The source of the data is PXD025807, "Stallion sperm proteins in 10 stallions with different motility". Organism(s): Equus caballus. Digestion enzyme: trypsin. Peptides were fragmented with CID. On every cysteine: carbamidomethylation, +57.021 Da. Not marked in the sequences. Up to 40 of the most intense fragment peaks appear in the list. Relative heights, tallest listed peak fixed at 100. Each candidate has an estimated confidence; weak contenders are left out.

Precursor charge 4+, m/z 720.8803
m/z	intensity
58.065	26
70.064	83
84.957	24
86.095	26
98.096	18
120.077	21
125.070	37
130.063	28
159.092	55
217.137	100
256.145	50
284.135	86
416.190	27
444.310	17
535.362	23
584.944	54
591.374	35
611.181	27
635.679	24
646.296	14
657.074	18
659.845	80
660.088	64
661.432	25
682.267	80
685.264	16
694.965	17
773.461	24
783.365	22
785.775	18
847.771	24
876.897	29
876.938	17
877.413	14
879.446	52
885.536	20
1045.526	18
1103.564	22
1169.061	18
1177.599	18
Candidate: MIPWFVSDTTVRDFNWLIEQVKR (possible)
Neutral mass: 2879.492 Da
Ions assigned: 885.536: y7; 635.679: y15^3; 1103.564: y18^2 +VSD; 879.446: y21^3 +PWF; 659.845: y21^4; 1045.526: y17-NH3^2; 217.137: a2; 70.064: P immonium; 86.095: L/I immonium; 159.092: W immonium